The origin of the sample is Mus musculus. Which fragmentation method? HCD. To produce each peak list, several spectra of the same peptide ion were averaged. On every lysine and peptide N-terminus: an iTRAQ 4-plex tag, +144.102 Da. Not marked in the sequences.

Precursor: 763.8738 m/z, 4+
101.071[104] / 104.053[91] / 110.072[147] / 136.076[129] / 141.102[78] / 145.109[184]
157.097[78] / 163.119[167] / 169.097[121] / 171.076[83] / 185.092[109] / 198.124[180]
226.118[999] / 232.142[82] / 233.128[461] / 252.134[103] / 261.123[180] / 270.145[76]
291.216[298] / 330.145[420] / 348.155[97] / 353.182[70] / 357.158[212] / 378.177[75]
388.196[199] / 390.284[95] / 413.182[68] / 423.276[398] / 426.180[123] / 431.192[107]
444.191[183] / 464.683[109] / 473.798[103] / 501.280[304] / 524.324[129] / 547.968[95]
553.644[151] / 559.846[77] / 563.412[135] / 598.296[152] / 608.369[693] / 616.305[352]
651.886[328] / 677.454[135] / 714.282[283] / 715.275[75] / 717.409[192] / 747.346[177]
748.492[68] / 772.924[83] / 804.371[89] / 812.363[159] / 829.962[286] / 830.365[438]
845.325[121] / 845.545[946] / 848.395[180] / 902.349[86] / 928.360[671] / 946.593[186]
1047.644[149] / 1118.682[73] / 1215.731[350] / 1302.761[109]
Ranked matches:
  SS[Phospho]SLDMTPYSTPQMSPATTPANKK (50%)
  SSS[Phospho]LDMTPYSTPQMSPATTPANKK (45%)
Too few site-determining ions to place the modification firmly.
Source protein: GTPase-activating protein and VPS9 domain-containing protein 1 (Gapvd1, Q6PAR5) | Species: Mus musculus
Assigned peaks (best match):
m/z 226.118: internal-PQ
m/z 845.545: y5+
m/z 608.369: y9++
m/z 928.360: b7-H2O+
m/z 233.128: internal-PY-CO
m/z 330.145: internal-MTP
m/z 423.276: y5++
m/z 616.305: b5-H3PO4+
m/z 1215.731: y9+
m/z 651.886: y10++
m/z 501.280: b4-H3PO4+
m/z 291.216: y1+
m/z 829.962: y13++
m/z 714.282: b5+
m/z 357.158: internal-PQM
m/z 388.196: b3-H3PO4+
m/z 717.409: y11++
m/z 946.593: y6+
m/z 145.109: whole tag
m/z 444.191: internal-PQMS
m/z 198.124: internal-PQ-CO
m/z 848.395: b7-H3PO4+
m/z 261.123: internal-PY
m/z 747.346: b6-H3PO4+
m/z 553.644: y13+++
m/z 1047.644: y7+
m/z 563.412: y2+
m/z 677.454: y3+
m/z 136.076: imm. Y
m/z 524.324: y7++
m/z 845.325: b6+
m/z 169.097: internal-PA
m/z 1302.761: y10+
m/z 185.092: internal-SP
m/z 101.071: imm. Q
m/z 252.134: internal-PAT-H2O
m/z 473.798: y6++
m/z 348.155: internal-PYS
m/z 104.053: imm. M
m/z 772.924: y12-NH3++
m/z 232.142: b1+
m/z 141.102: internal-PA-CO
m/z 157.097: internal-SP-CO
m/z 559.846: y8++
m/z 270.145: internal-PAT
m/z 715.275: b5+ isotope
m/z 1118.682: y8+
m/z 748.492: y4+